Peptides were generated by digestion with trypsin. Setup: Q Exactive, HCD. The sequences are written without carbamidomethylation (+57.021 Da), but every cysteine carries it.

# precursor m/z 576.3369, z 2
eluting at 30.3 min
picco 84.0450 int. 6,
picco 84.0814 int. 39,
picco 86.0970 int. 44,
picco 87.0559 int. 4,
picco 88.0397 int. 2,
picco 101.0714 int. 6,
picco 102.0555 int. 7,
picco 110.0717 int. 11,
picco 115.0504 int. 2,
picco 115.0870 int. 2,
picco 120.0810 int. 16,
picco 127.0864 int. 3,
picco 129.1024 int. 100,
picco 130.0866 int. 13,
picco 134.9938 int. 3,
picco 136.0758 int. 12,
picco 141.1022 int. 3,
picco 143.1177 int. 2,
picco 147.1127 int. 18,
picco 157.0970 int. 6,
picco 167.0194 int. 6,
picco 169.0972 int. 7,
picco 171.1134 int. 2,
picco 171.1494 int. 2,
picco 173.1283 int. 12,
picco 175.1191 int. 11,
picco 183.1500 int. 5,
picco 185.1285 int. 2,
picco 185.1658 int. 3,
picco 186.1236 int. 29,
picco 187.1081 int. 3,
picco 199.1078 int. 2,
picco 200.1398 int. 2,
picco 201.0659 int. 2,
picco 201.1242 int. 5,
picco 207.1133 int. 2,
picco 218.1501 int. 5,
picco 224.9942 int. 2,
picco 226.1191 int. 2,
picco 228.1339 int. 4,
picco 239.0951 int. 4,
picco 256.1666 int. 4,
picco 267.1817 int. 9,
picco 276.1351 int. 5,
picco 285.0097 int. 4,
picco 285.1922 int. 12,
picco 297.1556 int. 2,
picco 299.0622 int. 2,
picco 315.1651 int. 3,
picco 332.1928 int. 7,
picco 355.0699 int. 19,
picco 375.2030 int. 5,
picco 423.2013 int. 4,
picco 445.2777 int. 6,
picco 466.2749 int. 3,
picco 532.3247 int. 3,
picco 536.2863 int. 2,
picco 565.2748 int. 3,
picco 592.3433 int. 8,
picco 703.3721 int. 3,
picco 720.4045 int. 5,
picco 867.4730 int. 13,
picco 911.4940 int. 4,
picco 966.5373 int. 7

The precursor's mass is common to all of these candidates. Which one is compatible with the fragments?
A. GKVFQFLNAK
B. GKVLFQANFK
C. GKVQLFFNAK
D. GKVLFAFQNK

Option A. Ion matches (b and y): 10 for A, 5 for B, 7 for C and 6 for D.

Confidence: 99%
Fragment annotation: 84.0450 Imm-Q-17; 84.0814 Imm-K-17; 86.0970 Imm-L/I; 87.0559 Imm-N; 101.0714 Imm-Q; 120.0810 Imm-F; 129.1024 y(1)-18; 130.0866 y(1)-17; 147.1127 y(1); 169.0972 b(2)-17; 186.1236 b(2); 200.1398 y(2)-18; 201.1242 y(2)-17; 218.1501 y(2); 267.1817 b(3)-18; 285.1922 b(3); 315.1651 y(3)-17; 332.1928 y(3); 375.2030 int VFQ; 423.2013 int FQF; 445.2777 y(4); 536.2863 int FQFL; 592.3433 y(5); 703.3721 y(6)-17; 720.4045 y(6); 867.4730 y(7); 966.5373 y(8)